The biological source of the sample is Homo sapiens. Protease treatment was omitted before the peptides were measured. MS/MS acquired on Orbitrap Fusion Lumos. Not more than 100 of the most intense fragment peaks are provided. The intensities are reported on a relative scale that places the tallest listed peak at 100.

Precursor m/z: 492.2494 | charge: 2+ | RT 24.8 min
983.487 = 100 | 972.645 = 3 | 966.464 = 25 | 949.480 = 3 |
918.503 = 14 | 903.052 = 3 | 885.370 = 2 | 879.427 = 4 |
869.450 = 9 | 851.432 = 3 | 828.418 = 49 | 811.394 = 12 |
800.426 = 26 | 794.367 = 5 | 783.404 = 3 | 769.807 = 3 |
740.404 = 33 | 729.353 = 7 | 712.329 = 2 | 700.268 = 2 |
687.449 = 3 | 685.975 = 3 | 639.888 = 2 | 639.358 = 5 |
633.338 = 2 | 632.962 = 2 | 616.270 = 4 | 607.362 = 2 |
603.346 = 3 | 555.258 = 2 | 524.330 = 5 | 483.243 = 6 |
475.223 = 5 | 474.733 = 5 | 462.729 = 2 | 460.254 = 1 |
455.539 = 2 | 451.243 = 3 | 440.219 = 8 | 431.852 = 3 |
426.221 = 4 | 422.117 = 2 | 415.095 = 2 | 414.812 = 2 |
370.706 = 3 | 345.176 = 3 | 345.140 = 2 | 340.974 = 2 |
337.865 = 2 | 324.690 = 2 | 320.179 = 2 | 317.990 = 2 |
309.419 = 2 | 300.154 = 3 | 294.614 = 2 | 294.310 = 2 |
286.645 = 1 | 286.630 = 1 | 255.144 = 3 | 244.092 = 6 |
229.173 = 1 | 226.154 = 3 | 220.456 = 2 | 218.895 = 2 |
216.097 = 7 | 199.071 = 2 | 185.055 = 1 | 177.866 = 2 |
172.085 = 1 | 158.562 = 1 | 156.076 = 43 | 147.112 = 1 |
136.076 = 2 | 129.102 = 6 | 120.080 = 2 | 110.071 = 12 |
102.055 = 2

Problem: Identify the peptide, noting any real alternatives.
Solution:
- NETDRLVH | 99%

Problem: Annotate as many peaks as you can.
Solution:
983.487	p
828.418	b7
156.076	y1
740.404	y6
800.426	a7
110.071	imm H
811.394	b7-NH3
869.450	y7
216.097	a2
729.353	b6
483.243	p-H2O²⁺
244.092	b2
524.330	y4
639.358	y5
426.221	y7-H2O²⁺
616.270	b5
851.432	y7-H2O
255.144	y2
370.706	y6²⁺
712.329	b6-NH3
320.179	y5²⁺
345.140	b3
102.055	imm E

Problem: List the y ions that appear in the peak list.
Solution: y1, y2, y4, y5, y6 and y7.

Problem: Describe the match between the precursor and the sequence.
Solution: The calculated m/z comes out at 492.2489, for an error of +1.1 ppm.

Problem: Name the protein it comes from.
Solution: LanC-like protein 2 (LANCL2, Q9NS86), residues 312 to 319.

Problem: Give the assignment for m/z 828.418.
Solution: Peak m/z 828.418 -> b7: the first 7 residues (NETDRLV), charge 1+.